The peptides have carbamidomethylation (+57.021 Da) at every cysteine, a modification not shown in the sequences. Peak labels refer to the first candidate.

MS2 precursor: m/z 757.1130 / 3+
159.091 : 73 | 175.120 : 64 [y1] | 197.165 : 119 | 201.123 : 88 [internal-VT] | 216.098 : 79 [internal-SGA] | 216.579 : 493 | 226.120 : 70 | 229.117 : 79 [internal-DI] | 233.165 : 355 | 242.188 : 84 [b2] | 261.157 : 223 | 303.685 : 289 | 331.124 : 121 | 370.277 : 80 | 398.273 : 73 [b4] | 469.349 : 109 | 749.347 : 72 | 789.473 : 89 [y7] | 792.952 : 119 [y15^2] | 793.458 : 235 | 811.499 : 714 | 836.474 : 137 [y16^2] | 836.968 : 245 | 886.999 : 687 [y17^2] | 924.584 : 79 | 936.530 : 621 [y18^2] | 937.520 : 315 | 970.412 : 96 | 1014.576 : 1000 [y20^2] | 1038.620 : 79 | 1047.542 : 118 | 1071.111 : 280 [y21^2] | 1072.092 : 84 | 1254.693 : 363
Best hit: KIGVVTSPSGAVIRDIITTVSR (prob. 0.90)
Modified residues: none; Calculated mass: 2268.3165 Da; Mass error: +0.3 ppm; Explained intensity: 44%; Protein match: Exodeoxyribonuclease 7 large subunit (xseA, Q8DVB5); Precursor neutral mass: 2268.317 Da; Stretches of unproven order: G3-V4, P8-D15, I16-S21

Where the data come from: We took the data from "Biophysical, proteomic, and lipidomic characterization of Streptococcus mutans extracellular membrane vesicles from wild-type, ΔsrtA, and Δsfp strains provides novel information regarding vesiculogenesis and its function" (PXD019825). The biological source of the sample is Streptococcus mutans serotype C. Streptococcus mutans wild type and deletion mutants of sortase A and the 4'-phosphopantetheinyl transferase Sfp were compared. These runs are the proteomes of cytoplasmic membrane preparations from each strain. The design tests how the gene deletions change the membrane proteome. The sample: material: cytoplasmic membrane; medium: Terleckyj defined medium; genotype: wild type. Enzymatic digestion was performed using trypsin. Instrument = Q Exactive HF.